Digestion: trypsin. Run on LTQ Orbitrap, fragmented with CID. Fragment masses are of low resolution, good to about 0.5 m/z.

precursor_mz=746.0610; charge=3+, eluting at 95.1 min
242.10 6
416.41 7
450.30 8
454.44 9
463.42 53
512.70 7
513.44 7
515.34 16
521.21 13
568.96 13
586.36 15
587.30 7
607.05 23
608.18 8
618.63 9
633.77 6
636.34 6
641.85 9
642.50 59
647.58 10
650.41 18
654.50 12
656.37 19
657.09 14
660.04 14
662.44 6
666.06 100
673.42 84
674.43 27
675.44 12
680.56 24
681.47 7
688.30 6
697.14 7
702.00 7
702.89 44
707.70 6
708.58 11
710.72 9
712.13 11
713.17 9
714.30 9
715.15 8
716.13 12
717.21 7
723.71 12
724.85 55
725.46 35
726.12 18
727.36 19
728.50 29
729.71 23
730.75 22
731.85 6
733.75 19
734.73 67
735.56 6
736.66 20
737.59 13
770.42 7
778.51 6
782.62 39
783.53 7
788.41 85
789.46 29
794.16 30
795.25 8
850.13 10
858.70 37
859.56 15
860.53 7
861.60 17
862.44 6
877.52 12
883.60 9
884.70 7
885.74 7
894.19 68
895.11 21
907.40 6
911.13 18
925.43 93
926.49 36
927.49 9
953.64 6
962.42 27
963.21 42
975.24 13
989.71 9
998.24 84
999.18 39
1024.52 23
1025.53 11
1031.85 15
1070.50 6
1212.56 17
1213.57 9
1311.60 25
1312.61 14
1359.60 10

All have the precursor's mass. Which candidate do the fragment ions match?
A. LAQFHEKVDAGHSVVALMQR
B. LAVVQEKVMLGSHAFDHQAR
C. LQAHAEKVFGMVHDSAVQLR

(C)
A count of matched b and y ions gives 9 for A, 5 for B and 33 for C.

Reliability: 99%
Fragment annotation:
m/z 666.06: y18+++
m/z 925.43: y8
m/z 788.41: y7
m/z 998.24: y18++
m/z 673.42: y6
m/z 894.19: y16++
m/z 724.85: b13++
m/z 463.42: y8++
m/z 782.62: b14++
m/z 858.70: y15++
m/z 926.49: y8 isotope
m/z 794.16: y14++
m/z 789.46: y7 isotope
m/z 674.43: y6 isotope
m/z 962.42: y17++
m/z 1311.60: b12
m/z 680.56: y12++
m/z 607.05: y11++ or b11++
m/z 1024.52: y9 or b9
m/z 656.37: b12++ or y6-NH3
m/z 911.13: b17++
m/z 650.41: b6 or b18+++
m/z 1212.56: y11 or b11
m/z 861.60: b16++
m/z 515.34: y4
m/z 586.36: y5
m/z 1031.85: b19++
m/z 1312.61: b12 isotope
m/z 521.21: b5
m/z 975.24: b18++
m/z 877.52: b8
m/z 708.58: y19+++
m/z 1359.60: y12
m/z 450.30: b4
m/z 587.30: y5 isotope
m/z 416.41: y3
m/z 770.42: y7-H2O
m/z 907.40: y8-H2O
m/z 242.10: b2
m/z 778.51: b7
m/z 953.64: y17-H2O++